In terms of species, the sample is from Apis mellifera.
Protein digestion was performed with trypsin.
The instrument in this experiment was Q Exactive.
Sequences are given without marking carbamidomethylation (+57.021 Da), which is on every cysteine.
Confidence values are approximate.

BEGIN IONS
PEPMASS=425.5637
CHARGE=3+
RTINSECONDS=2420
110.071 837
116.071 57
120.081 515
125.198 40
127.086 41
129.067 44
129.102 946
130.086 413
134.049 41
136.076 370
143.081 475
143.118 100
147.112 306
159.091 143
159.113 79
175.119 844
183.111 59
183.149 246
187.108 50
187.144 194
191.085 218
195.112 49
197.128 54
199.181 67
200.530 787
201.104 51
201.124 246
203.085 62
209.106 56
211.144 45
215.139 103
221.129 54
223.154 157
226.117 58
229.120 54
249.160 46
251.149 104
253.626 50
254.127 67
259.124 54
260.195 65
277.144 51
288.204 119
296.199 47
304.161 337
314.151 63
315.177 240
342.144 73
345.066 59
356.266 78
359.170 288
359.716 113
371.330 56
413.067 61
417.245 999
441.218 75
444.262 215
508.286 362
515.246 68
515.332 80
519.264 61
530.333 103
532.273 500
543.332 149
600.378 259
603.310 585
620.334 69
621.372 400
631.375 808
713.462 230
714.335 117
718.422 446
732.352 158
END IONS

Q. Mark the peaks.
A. 417.245 y_3, 175.119 y_1, 603.310 y_5, 532.273 y_4, 304.161 y_2, 444.262 b_4, 732.352 y_6, 543.332 b_5, 714.335 y_6-H2O, 515.246 y_4-NH3, 296.199 b_3-NH3

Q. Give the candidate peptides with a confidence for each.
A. KLAMVEADLER
Conf.: very strong, 99%

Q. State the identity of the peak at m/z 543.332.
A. m/z 543.332 is due to b_5, that is, the first 5 residues (KLAMV), charge 1+.